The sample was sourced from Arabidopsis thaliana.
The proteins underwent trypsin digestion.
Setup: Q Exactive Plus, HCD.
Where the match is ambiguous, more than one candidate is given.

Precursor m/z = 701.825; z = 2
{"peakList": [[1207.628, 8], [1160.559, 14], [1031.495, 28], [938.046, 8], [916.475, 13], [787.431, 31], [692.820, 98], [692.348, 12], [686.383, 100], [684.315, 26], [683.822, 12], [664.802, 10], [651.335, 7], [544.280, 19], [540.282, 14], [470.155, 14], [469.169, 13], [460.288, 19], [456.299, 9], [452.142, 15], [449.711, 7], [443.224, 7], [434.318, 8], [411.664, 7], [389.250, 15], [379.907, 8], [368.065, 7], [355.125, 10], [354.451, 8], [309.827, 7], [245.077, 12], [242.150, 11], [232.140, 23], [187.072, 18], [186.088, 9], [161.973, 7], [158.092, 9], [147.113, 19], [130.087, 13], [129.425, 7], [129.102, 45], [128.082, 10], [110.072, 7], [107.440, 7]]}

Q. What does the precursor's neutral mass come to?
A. Result 1401.635 Da; calc: (m/z − 1.00728) × 2.

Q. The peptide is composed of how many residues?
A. 12 residues long.

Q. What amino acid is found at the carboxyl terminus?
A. It is lysine (K).

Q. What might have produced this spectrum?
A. QGGEDETPEAK(+114.04)K
Reliability: 99%

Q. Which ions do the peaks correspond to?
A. 147.113 [y1] | 389.250 [y2] | 460.288 [y3] | 686.383 [y5] | 787.431 [y6] | 916.475 [y7] | 1031.495 [y8] | 186.088 [b2] | 129.102 [y1-H2O] | 130.087 [y1-NH3] | 355.125 [b4-NH3] | 469.169 [b5-H2O] | 470.155 [b5-NH3] | 158.092 [a2] | 692.820 [precursor-H2O 2+] | 187.072 [internal-GE] | 245.077 [internal-ED] | 443.224 [internal-EAK(+114.04)]

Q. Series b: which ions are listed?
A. b2.

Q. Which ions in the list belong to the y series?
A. y1, y2, y3, y5, y6, y7 and y8.